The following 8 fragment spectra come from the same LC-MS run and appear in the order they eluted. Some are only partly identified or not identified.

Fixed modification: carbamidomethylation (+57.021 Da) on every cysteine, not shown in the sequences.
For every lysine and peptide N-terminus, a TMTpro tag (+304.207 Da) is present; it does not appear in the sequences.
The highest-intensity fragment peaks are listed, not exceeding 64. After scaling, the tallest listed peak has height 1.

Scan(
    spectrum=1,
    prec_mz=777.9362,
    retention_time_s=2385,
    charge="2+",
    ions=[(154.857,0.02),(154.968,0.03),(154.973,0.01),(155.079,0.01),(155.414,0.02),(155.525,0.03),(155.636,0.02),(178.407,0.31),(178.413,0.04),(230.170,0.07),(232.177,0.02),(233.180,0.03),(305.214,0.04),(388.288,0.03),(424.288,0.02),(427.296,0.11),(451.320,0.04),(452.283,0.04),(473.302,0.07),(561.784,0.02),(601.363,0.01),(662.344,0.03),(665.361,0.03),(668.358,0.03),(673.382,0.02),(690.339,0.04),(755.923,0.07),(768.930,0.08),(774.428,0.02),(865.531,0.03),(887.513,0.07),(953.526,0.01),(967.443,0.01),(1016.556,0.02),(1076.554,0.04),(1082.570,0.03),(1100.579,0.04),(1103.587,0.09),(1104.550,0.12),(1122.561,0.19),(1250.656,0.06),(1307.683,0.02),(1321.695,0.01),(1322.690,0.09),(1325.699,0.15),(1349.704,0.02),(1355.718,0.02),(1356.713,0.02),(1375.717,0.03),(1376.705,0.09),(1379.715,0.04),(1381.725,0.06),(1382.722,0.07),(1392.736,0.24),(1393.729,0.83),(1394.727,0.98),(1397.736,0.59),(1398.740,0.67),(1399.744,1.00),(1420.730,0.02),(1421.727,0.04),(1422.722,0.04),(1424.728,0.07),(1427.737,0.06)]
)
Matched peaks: 451.320 is y1; 673.382 is y3; 774.428 is y4; 887.513 is y5; 1016.556 is y6; 1103.587 is y7; 452.283 is b1; 668.358 is b3; 953.526 is b6; 1104.550 is b7; 424.288 is a1; 1076.554 is a7; 768.930 is precursor-H2O++; 305.214 is tag ion
Peptide matches:
1. FSELTAEK with a sodium ion in place of a proton (+21.982 Da); the site is not settled, probability 0.40
2. other, probability 0.60
Precursor neutral mass: 1553.858 Da

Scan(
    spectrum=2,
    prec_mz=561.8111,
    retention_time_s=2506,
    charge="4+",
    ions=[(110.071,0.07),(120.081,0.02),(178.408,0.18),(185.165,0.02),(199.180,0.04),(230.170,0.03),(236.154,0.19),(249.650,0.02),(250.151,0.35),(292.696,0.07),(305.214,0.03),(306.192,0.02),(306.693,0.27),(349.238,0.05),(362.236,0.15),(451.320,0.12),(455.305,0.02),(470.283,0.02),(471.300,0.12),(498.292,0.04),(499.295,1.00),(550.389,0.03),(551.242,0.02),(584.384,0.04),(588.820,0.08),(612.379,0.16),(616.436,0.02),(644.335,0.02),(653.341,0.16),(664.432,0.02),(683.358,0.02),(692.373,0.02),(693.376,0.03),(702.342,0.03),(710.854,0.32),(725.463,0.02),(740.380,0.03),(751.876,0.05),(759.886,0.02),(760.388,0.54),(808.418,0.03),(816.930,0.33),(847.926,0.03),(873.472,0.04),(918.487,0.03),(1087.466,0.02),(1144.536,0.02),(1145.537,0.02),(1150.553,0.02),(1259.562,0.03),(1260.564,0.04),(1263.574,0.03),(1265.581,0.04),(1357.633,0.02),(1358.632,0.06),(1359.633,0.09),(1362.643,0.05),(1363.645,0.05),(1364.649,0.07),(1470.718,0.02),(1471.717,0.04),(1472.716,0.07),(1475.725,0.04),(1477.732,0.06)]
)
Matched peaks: 451.320 is y1; 550.389 is y2; 664.432 is y3; 653.341 is y8++; 710.854 is y9++; 760.388 is y10++; 816.930 is y11++; 873.472 is y12++; 362.236 is b1; 499.295 is b2; 250.151 is b2++; 612.379 is b3; 306.693 is b3++; 725.463 is b4; 470.283 is b6++; 683.358 is b9++; 740.380 is b10++; 847.926 is b12++; 644.335 is y8-H2O++; 702.342 is y9-NH3++; 751.876 is y10-NH3++; 808.418 is y11-NH3++; 471.300 is a2; 584.384 is a3; 110.071 is Imm-H; 120.081 is Imm-F; 305.214 is tag ion
Peptide matches:
1. GHIIVDEFQNTNVK and a sodium ion in place of a proton (+21.982 Da), position not fixed by the fragments, probability 0.90
From protein: Glutathione reductase, mitochondrial (GSR, P00390)
Precursor neutral mass: 2243.215 Da

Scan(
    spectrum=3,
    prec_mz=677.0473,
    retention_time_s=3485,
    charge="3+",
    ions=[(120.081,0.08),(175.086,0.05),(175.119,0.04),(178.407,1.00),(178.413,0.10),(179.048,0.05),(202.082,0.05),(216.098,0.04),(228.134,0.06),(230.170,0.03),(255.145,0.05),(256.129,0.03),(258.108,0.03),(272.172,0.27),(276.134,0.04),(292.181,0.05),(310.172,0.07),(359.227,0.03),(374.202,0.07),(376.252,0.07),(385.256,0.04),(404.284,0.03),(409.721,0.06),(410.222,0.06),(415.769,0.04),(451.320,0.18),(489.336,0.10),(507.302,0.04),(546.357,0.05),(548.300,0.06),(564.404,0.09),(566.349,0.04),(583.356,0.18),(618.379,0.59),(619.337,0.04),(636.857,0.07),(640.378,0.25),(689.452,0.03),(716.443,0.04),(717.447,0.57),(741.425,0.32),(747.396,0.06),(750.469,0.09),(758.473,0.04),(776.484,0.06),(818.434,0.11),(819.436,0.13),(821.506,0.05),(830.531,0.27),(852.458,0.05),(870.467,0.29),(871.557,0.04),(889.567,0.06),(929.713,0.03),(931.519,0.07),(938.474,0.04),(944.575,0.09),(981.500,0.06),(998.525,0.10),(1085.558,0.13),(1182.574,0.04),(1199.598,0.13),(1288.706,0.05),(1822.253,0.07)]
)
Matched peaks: 175.119 is y1; 272.172 is y2; 385.256 is y3; 583.356 is y5; 292.181 is y5++; 640.378 is y6; 741.425 is y7; 870.467 is y8; 998.525 is y9; 1085.558 is y10; 1199.598 is y11; 376.252 is b1; 489.336 is b2; 618.379 is b3; 717.447 is b4; 830.531 is b5; 944.575 is b6; 1288.706 is b9; 255.145 is y2-NH3; 852.458 is y8-H2O; 981.500 is y9-NH3; 1182.574 is y11-NH3; 818.434 is y15-H2O++; 689.452 is a4; 202.082 is NS internal; 216.098 is SQ internal; 228.134 is LN internal; 256.129 is TGP internal; 258.108 is QE internal
Peptide matches:
1. ALEVLNSQETGPTLPR, probability 0.99
Precursor error: +1.2 ppm
Matched intensity: 57%
From protein: Protein enabled homolog (ENAH, Q8N8S7)
Precursor neutral mass: 2028.120 Da

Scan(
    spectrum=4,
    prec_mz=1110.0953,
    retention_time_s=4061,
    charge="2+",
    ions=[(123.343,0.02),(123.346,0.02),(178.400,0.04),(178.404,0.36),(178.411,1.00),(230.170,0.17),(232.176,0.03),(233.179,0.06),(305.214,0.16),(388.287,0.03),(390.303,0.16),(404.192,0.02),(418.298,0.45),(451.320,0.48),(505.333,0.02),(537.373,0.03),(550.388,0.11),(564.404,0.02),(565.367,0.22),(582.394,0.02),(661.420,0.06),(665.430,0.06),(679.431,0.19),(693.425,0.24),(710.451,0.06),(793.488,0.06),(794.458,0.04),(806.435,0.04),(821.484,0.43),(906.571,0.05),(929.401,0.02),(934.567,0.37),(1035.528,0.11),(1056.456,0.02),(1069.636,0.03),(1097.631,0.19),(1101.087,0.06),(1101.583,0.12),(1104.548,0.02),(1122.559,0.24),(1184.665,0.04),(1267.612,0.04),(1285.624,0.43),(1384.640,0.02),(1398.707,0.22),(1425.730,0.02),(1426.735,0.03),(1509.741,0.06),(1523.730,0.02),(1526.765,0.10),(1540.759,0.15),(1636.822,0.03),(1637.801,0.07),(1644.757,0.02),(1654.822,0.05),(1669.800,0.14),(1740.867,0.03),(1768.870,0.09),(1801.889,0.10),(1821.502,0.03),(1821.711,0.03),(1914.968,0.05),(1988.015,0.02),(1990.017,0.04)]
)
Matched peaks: 451.320 is y1; 550.388 is y2; 679.431 is y3; 794.458 is y4; 1035.528 is y7; 1122.559 is y8; 1285.624 is y9; 1398.707 is y10; 1526.765 is y11; 1654.822 is y12; 1801.889 is y13; 418.298 is b1; 565.367 is b2; 693.425 is b3; 821.484 is b4; 934.567 is b5; 1097.631 is b6; 1184.665 is b7; 1425.730 is b10; 1540.759 is b11; 1669.800 is b12; 1768.870 is b13; 661.420 is y3-H2O; 1104.548 is y8-H2O; 1267.612 is y9-H2O; 1509.741 is y11-NH3; 1636.822 is y12-H2O; 1637.801 is y12-NH3; 1523.730 is b11-NH3; 390.303 is a1; 537.373 is a2; 665.430 is a3; 793.488 is a4; 906.571 is a5; 1069.636 is a6; 1740.867 is a13; 1101.087 is precursor-H2O++; 1101.583 is precursor-NH3++; 404.192 is FQQ internal; 305.214 is tag ion; 1426.735 is b10 isotope
Peptide matches:
1. LFQQIYSD[Dehydrated]GSDEVK, probability 0.55
2. LFQQIYSDGS[Dehydrated]DEVK, probability 0.35
3. other, probability 0.10
Too few site-determining ions to place the modification firmly.
From protein: Protein SGT1 homolog (SUGT1, Q9Y2Z0)
Precursor neutral mass: 2218.176 Da

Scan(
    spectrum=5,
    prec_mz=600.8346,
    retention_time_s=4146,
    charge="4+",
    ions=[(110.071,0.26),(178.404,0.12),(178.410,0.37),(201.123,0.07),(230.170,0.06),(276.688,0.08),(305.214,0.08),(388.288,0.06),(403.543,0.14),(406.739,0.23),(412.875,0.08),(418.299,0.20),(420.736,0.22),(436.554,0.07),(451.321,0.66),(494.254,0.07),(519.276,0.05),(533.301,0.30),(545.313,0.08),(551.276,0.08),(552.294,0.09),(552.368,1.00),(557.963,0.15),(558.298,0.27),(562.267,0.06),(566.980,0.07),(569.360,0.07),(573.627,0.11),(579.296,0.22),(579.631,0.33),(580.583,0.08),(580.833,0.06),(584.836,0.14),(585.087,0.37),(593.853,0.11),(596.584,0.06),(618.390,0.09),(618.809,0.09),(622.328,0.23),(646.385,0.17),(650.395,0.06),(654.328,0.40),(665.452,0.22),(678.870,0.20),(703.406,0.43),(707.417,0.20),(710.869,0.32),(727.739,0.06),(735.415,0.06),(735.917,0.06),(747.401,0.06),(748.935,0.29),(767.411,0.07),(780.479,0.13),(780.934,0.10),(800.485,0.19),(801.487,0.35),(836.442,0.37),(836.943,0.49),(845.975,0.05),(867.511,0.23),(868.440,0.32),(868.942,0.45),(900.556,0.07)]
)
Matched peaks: nothing assigned
Peptide matches: none found
Precursor neutral mass: 2399.309 Da

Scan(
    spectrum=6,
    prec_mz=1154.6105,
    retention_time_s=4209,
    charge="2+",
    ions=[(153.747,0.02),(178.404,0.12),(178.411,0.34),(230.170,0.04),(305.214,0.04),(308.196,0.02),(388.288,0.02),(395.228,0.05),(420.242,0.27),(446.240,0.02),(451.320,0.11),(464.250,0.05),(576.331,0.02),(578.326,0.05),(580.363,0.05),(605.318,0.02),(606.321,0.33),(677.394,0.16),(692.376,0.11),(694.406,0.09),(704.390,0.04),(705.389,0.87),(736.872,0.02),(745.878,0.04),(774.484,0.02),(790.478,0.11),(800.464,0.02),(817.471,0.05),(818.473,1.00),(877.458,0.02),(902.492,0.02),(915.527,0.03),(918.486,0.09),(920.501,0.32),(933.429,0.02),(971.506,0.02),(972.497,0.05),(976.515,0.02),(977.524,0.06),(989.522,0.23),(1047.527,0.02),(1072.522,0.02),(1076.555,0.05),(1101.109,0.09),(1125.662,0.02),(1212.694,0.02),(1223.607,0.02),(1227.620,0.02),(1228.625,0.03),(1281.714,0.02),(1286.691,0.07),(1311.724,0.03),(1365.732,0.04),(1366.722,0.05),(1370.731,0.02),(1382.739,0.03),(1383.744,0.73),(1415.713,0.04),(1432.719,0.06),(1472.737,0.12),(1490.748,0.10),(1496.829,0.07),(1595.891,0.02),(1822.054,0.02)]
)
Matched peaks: 451.320 is y1; 580.363 is y2; 694.406 is y3; 920.501 is y5; 1490.748 is y10; 745.878 is y10++; 420.242 is b1; 606.321 is b2; 705.389 is b3; 818.473 is b4; 915.527 is b5; 902.492 is y5-H2O; 1472.737 is y10-H2O; 736.872 is y10-H2O++; 800.464 is b4-H2O; 578.326 is a2; 677.394 is a3; 790.478 is a4; 305.214 is tag ion
Peptide matches:
1. DWVIPP[Oxidation]ISCPENEK, probability 0.35
2. DWVIPPISCP[Oxidation]ENEK, probability 0.20
3. other, probability 0.45
Too few site-determining ions to place the modification firmly.
Precursor neutral mass: 2307.206 Da

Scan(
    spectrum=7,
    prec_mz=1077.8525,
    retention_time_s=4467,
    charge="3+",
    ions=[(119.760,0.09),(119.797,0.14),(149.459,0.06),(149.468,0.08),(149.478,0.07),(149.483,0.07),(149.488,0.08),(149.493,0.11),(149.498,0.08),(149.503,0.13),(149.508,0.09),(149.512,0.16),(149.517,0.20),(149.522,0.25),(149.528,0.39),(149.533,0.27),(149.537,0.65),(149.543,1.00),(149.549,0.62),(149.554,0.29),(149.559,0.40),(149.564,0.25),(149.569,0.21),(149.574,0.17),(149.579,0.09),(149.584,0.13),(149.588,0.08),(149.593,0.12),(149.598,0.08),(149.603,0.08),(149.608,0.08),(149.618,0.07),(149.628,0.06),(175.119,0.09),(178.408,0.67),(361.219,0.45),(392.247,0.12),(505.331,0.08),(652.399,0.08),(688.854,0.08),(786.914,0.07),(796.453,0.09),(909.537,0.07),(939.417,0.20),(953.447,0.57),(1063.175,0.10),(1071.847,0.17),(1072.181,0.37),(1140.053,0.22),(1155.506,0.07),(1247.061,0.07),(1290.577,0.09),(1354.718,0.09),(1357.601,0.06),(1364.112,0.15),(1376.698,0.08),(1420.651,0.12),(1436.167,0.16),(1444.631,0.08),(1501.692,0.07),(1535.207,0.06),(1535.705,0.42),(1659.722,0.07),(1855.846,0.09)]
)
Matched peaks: 175.119 is y1; 361.219 is y3; 953.447 is y7; 1155.506 is y9; 1357.601 is y11; 1444.631 is y12; 1659.722 is y14; 1855.846 is y16; 1247.061 is y23++; 1290.577 is y24++; 1364.112 is y25++; 1420.651 is y26++; 392.247 is b1; 505.331 is b2; 652.399 is b3; 796.453 is b5; 909.537 is b6; 1376.698 is b11; 1071.847 is precursor-H2O+++; 1072.181 is precursor-NH3+++
Peptide matches:
1. SIFSGIGSTAEPVSQSTTSDYQWDVSR, carrying a sodium ion in place of a proton (+21.982 Da) at an undetermined site, probability 0.90
From protein: Protein LYRIC (MTDH, Q86UE4)
Precursor neutral mass: 3230.536 Da

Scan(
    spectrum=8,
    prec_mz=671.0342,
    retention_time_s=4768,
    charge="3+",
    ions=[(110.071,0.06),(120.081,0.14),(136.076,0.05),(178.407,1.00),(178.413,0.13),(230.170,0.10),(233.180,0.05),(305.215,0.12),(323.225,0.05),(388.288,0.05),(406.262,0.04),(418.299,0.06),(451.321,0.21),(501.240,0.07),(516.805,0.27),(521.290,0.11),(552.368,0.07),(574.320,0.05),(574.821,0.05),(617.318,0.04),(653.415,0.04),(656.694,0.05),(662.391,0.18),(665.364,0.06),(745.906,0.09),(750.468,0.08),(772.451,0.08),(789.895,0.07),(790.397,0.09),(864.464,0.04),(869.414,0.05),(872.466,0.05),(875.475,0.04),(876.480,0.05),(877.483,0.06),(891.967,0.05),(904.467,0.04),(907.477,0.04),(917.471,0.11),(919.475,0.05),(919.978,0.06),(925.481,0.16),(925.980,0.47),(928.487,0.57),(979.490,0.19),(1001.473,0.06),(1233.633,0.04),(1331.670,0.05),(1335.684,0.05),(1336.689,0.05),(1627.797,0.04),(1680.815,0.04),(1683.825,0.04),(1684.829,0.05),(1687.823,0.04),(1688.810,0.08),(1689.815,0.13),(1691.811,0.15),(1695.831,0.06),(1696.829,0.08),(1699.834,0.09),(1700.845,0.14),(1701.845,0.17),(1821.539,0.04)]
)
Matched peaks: 451.321 is y1; 552.368 is y2; 653.415 is y3; 750.468 is y4; 574.320 is y7++; 745.906 is y10++; 406.262 is b1; 521.290 is b2; 864.464 is b5; 1001.473 is b6; 665.364 is precursor-NH3+++; 120.081 is Imm-F; 305.215 is tag ion; 574.821 is y7++ isotope
Peptide matches:
1. TDTLEDLFPTTK plus a sodium ion in place of a proton (+21.982 Da), site not determined, probability 0.40
2. other, probability 0.60
Precursor neutral mass: 2010.081 Da

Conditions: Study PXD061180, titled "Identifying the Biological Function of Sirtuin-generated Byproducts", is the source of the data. The specimen is from Homo sapiens. Recorded for this sample: strain: HCT116; material: cell lysate; extract: soluble fraction after 48-58 °C heat gradient; multiplexed treatments: water control, O-acetyl-ADP-ribose, ADP-ribose, nicotinamide, NAD, AMP (1 mM each). The protease here was trypsin. Instrument and fragmentation method: Orbitrap Fusion Lumos, HCD.